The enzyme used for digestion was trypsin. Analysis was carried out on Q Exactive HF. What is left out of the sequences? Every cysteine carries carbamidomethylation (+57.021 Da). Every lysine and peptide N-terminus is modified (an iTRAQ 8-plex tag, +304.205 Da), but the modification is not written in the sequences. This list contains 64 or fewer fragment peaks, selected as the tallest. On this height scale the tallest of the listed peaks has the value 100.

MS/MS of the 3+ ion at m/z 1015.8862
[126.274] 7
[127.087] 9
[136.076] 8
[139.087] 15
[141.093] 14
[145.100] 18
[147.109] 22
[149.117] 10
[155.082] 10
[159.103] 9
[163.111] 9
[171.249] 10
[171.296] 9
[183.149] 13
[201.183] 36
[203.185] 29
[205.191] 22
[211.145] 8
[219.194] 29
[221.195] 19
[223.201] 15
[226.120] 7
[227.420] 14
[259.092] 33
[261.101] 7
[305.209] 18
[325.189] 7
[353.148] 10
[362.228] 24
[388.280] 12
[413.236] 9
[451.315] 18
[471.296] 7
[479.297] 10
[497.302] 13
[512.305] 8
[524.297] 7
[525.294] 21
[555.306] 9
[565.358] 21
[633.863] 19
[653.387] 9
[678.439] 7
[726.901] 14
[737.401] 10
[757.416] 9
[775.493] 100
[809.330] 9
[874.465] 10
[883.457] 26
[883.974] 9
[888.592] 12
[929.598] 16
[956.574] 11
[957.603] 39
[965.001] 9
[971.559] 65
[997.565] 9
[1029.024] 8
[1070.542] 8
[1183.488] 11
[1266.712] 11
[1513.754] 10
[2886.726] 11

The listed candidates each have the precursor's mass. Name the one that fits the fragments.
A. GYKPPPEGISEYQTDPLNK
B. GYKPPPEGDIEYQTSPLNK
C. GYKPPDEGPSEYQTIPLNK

Answer: C (GYKPPDEGPSEYQTIPLNK).

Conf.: 99%
Assignments: 136.08 = imm. Y, 305.21 = cleaved tag, 362.23 = b1, 451.32 = y1, 479.30 = b3++, 497.30 = a2, 525.29 = b2, 565.36 = y2, 633.86 = b6++, 678.44 = y3, 726.90 = b8++, 775.49 = y4, 874.47 = b11-H2O++, 883.46 = b11++, 888.59 = y5, 929.60 = a3, 957.60 = b3, 965.00 = b12++, 1029.02 = b13++, 1070.54 = b14-H2O++, 1266.71 = b6